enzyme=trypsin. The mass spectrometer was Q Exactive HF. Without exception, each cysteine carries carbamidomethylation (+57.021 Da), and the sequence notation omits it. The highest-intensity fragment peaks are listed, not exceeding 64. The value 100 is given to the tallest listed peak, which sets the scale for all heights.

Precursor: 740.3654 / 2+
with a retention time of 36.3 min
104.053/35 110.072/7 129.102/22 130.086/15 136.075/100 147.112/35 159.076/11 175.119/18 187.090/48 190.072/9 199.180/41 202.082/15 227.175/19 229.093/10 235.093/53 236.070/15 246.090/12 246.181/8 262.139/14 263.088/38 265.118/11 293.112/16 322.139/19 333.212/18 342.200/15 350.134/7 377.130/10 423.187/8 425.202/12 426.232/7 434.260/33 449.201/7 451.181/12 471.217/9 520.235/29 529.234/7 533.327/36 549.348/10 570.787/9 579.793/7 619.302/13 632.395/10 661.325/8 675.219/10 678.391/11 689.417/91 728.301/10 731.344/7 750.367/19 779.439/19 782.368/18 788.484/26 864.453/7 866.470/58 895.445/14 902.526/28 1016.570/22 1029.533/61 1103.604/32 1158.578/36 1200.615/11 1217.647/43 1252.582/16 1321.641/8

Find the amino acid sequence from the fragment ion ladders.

The precursor appears at m/z 740.3654 with charge 2+; its neutral mass is 1478.716 Da.

y ladder (C-terminus first), start = water + proton (19.018):
y1 147.112: +128.094 = K
y2 246.181: +99.069 = V
y3 333.212: +87.031 = S
y4 434.260: +101.048 = T
y5 533.327: +99.067 = V
y6 632.395: +99.068 = V
y7 689.417: +57.022 = G
y8 788.484: +99.067 = V
y9 902.526: +114.042 = N
y10 1016.570: +114.044 = N
y11 1103.604: +87.034 = S
y12 1217.647: +114.043 = N
Delta (MH+ - last y): 262.08 = possibly D + F, or D + M(+15.99), or M + M

b-ion ladder, read starting at the N-terminus, from a single proton (1.007):
b2 263.088: +262.081 = possibly D + F, or D + M(+15.99), or M + M
b3 377.130: +114.042 = N

The steps fix (262.081 Da)NSNNVGVVTSVK, where a mass stands for residues that they leave open.

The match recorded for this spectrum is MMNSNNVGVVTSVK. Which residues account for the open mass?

Gap 262.081 -> MM (262.081)
Its calculated mass is 1478.722 Da, and the precursor gives 1478.716.

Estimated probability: 99%
Peak assignments: [(147.112, "y1"), (246.181, "y2"), (333.212, "y3"), (434.260, "y4"), (533.327, "y5"), (632.395, "y6"), (689.417, "y7"), (788.484, "y8"), (902.526, "y9"), (1016.570, "y10"), (1103.604, "y11"), (1217.647, "y12"), (263.088, "b2"), (377.130, "b3"), (129.102, "y1-H2O"), (130.086, "y1-NH3"), (1200.615, "y12-NH3"), (675.219, "b6-NH3"), (235.093, "a2"), (202.082, "int. NS"), (229.093, "int. NN"), (246.090, "int. MN"), (104.053, "immonium M")]